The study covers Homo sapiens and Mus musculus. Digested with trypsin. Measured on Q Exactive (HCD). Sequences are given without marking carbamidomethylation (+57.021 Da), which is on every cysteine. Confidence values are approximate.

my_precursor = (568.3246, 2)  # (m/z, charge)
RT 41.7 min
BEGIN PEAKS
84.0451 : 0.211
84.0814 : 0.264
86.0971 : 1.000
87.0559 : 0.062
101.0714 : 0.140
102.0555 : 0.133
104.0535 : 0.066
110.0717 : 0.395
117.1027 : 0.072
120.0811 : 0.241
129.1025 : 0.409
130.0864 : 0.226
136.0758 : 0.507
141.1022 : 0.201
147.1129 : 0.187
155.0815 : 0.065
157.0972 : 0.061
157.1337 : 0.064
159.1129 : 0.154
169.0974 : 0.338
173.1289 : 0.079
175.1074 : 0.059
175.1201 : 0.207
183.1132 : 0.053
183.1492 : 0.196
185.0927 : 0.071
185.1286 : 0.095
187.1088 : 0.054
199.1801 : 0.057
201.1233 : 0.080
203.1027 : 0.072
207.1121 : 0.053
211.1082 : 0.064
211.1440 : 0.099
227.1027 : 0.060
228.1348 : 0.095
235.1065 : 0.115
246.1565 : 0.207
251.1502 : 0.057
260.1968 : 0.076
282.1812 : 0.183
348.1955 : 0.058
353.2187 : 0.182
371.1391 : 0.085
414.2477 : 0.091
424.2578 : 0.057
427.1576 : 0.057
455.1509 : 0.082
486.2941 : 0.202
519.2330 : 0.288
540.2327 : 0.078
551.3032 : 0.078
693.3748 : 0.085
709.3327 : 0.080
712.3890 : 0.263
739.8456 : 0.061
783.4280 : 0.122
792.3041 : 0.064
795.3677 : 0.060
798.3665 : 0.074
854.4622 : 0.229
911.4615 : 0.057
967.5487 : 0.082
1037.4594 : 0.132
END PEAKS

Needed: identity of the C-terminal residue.
Residue: lysine (K).

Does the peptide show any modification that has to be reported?
No modification to report.

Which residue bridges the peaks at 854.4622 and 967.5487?
The gap amounts to 113.0865; the matching residue is leucine or isoleucine (L/I) at residue mass 113.0841.

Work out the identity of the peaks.
y1 147.1129
y2 260.1968
y4 486.2941
y6 712.3890
y7 783.4280
y8 854.4622
y9 967.5487
b2 169.0974
b3 282.1812
b4 353.2187
b5 424.2578
y1-H2O 129.1025
y1-NH3 130.0864
a2 141.1022
imm. E-H2O 84.0451
imm. K-NH3 84.0814
imm. L/I 86.0971
imm. E 102.0555

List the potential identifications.
APIAAPEPELK (confidence 99%)

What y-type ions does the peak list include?
y1, y2, y4, y6, y7, y8 and y9.

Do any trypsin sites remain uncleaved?
None were missed.